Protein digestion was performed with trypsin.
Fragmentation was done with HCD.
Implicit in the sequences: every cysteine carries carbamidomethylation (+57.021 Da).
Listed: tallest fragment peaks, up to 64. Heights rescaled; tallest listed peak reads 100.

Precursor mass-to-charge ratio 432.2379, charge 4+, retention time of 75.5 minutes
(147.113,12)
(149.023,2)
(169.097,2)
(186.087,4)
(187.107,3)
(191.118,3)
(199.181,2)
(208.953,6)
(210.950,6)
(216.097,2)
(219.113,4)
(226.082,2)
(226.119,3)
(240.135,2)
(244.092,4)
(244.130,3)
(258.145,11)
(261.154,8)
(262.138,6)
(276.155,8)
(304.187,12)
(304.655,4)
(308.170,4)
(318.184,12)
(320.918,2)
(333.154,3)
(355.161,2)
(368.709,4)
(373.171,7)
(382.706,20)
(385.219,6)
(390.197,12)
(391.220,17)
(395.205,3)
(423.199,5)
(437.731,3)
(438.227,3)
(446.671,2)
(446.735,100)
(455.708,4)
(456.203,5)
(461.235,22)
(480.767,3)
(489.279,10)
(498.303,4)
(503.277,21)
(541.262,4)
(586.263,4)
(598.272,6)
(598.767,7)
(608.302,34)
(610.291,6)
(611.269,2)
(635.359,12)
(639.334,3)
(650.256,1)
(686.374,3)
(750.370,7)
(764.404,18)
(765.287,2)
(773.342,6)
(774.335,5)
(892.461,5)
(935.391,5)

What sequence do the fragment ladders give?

The precursor, m/z 432.2379 with charge state 4+, has neutral mass 1724.922 Da.

For the y series, read from the C-terminus and start from water plus a proton (19.018):
y1 147.113: +128.095 = K
y2 276.155: +129.042 = E
y3 390.197: +114.042 = N
y4 461.235: +71.038 = A
y5 608.302: +147.067 = F
From the last y ion up to MH+: 1117.63 = a stretch that the mass alone does not identify

b series, read from the N-terminus, beginning at a proton (1.007):
b ion 385.219: +384.212 = a stretch that the mass alone does not identify
b ion 498.303: +113.084 = L/I
b ion 635.359: +137.056 = H
b ion 764.404: +129.045 = E
b ion 892.461: +128.057 = Q

Across the two ladders, b 892.461 to the complement of y 608.302: 226.17 = tentatively L/I + L/I

Putting the steps together: <gap 384.212>LHEQ<gap 226.17>FANEK. This is not a full sequence. Leu and Ile weigh the same, so both are written L.

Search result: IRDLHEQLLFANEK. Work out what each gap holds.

The gap of 384.212 is IRD, calculated 384.212.
The gap of 226.17 is LL, calculated 226.168.
Its calculated mass is 1724.921 Da, and the precursor gives 1724.922.

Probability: 99%
Interpreted peaks:
147.113	y1
186.087	internal-AN
191.118	internal-FA-CO
216.097	internal-NE-CO
219.113	internal-FA
226.082	internal-NE-H2O
244.092	internal-NE
258.145	y2-H2O
276.155	y2
304.655	y5 2+
318.184	b5 2+
333.154	internal-FAN
373.171	y3-NH3
382.706	b6 2+
385.219	b3
390.197	y3
437.731	b7-H2O 2+
446.735	b7 2+
461.235	y4
498.303	b4
503.277	b8 2+
608.302	y5
635.359	b5
764.404	b6
892.461	b7